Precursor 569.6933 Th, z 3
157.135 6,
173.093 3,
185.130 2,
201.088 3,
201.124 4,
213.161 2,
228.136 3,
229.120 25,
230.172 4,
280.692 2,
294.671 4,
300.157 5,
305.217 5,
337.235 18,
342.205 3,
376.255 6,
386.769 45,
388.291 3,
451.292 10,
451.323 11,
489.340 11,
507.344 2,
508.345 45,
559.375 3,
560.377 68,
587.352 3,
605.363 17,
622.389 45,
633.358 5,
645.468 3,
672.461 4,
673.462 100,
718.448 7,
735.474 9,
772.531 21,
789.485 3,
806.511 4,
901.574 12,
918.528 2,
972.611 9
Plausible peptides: {"[+304.2071]-ALAIVEALNGK[+304.2071]": "99%"}
PTMs: a TMTpro tag on the N-terminus and a TMTpro tag on K11
Monoisotopic mass: 1706.0588 Da
Precursor error: -0.4 ppm
Matched intensity: 81%
Bond coverage: 10 of 10
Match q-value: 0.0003
From protein: Parkinson disease protein 7 (PARK7, Q99497)
Location: 165-175
Cleavage: one end was not made by the enzyme
Assignments: 451.323: y1, 508.345: y2, 622.389: y3, 735.474: y4, 806.511: y5, 376.255: b1, 489.340: b2, 560.377: b3, 673.462: b4, 772.531: b5, 901.574: b6, 972.611: b7, 605.363: y3-NH3, 718.448: y4-NH3, 789.485: y5-NH3, 918.528: y6-NH3, 645.468: a4, 157.135: int LA-CO, 173.093: int EA-CO, 185.130: int LA, 201.088: int EA, 201.124: int VE-CO, 213.161: int IV, 228.136: int LN, 229.120: int VE, 300.157: int VEA, 342.205: int IVE, 305.217: cleaved tag

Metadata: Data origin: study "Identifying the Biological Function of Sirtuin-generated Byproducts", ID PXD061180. The biological material was derived from Homo sapiens. The sample: strain: HCT116; material: cell lysate; extract: soluble fraction after 48-58 °C heat gradient; multiplexed treatments: water control, O-acetyl-ADP-ribose, ADP-ribose, nicotinamide, NAD, AMP (1 mM each). Proteins were digested with trypsin. How were the spectra acquired? On Orbitrap Fusion Lumos, using HCD.